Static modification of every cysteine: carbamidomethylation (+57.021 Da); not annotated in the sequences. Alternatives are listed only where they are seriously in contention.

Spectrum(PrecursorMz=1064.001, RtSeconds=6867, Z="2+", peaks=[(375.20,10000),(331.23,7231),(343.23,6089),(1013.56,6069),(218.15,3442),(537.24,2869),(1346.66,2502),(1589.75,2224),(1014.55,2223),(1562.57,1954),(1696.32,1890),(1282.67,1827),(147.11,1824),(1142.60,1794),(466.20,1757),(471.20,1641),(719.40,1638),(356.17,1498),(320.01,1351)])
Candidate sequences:
1. NLFMQM[+15.9949]GM[+15.9949]EPSENAAIIAK [60%]
2. NLFM[+15.9949]QMGM[+15.9949]EPSENAAIIAK [30%]
Positional isomers that this scan does not fully resolve.
Source protein: Neurabin-1 (Ppp1r9a, H3BJD6)
Peak annotations, taking the likeliest candidate:
| m/z | ion |
|---|---|
| 147.11 | y1 |
| 218.15 | y2 |
| 331.23 | y3 |
| 375.20 | b3 |
| 1013.56 | y10 |
| 1142.60 | y11 |
| 1282.67 | y13-CH4SO |
| 1346.66 | y13 |

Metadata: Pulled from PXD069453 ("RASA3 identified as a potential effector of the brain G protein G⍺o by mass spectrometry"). The sample analysed here came from Mus musculus. Experimental condition: material: whole brain lysate immunoprecipitate; treatment: control IgG IP; extract: gel plug in-gel tryptic digest. Proteins were subjected to digestion with trypsin. MS/MS on Q Exactive Plus, fragmentation by HCD.